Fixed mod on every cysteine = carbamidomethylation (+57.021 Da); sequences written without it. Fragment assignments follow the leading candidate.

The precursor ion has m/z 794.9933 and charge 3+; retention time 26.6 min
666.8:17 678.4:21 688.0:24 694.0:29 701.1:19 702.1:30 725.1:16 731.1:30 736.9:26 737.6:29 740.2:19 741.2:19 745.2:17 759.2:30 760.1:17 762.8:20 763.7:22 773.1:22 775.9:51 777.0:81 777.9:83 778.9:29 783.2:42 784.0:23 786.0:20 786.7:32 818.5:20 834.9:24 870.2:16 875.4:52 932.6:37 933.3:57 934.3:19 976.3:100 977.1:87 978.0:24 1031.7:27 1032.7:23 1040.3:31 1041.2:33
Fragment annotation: 875.4 y15²⁺, 933.3 y16²⁺, 1040.3 y18²⁺, 976.3 b17²⁺ or y17²⁺
Plausible peptides: {"SSEQSDDCNVEECAPDKEVGK": "80%"}
Measured neutral mass: 2381.958 Da

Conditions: The digesting enzyme was trypsin. The peptide ions were fragmented by CID. The fragment scans are low resolution (about ±0.5 m/z).